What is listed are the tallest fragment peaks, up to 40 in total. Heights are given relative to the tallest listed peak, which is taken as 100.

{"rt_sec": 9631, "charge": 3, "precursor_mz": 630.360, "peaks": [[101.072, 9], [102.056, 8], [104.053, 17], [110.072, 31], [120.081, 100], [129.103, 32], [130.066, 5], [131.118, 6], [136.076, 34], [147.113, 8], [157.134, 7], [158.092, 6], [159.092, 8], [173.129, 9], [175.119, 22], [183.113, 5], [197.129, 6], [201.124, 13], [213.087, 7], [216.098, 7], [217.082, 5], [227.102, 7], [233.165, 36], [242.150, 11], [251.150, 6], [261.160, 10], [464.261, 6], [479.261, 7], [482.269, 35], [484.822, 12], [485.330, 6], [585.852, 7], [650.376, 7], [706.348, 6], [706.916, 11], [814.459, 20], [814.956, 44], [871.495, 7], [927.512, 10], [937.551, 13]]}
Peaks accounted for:
Q immonium: 101.072
E immonium: 102.056
F immonium: 120.081
y1-NH3: 158.092
y1: 175.119
a2: 233.165
b2: 261.160
y8²⁺: 484.822
y10²⁺: 585.852
y11²⁺: 650.376
y12²⁺: 706.916
y14²⁺: 814.459
y14²⁺ iso1: 814.956
Peptide call: FLSQIESDRLALLQVR via the M+1 peak (confidence 0.85)
Monoisotopic mass: 1887.0578 Da | Bond coverage: 6 of 15 | Measured neutral mass: 1888.058 Da (M+1 peak) | Order not shown by the fragments: F1-L2, S3-Q4, S7-D8, R9-V15

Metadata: The sample under study is from Homo sapiens. Conditions of this sample: material: peripheral blood mononuclear cells; treatment: inflammatory stimulation; extract: nuclear proteins; method: Q Exactive LC-MS/MS. Digestion enzyme: trypsin. Fragmentation method: HCD.